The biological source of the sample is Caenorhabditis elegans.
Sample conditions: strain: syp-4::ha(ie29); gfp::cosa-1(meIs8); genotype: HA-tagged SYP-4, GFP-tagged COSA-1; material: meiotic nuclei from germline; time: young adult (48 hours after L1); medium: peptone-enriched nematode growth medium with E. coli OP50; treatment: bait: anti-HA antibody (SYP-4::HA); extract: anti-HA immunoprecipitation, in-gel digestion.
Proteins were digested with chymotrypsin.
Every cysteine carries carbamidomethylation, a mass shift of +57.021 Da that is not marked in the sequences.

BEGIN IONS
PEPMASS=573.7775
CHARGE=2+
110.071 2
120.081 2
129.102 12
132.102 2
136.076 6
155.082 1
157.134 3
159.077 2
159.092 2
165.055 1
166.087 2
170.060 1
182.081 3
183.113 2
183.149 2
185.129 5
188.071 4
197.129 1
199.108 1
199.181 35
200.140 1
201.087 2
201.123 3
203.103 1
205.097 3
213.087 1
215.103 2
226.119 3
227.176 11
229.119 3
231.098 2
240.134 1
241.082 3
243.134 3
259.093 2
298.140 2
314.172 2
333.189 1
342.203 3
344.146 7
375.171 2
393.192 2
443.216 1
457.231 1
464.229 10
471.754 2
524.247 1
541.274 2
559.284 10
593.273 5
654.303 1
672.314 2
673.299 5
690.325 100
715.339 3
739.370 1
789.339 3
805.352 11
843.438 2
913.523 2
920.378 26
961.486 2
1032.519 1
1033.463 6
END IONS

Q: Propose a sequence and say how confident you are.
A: LLDDPEASRM
Probability correct: 0.99

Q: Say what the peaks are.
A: 393.19 -> y3, 464.23 -> y4, 593.27 -> y5, 690.33 -> y6, 805.35 -> y7, 920.38 -> y8, 1033.46 -> y9, 227.18 -> b2, 342.20 -> b3, 457.23 -> b4, 672.31 -> y6-H2O, 673.30 -> y6-NH3, 199.18 -> a2, 159.08 -> AS internal, 201.09 -> EA internal, 201.12 -> LD-CO internal, 213.09 -> DP internal, 229.12 -> LD internal, 298.14 -> PEA internal, 344.15 -> LDD internal, 541.27 -> PEASR internal

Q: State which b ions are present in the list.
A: b2, b3 and b4.

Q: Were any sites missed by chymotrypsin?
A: Yes; the enzyme missed 2, after L1 and L2.

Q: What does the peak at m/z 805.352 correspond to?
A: m/z 805.352 = y7; the last 7 residues (DPEASRM), charge 1+.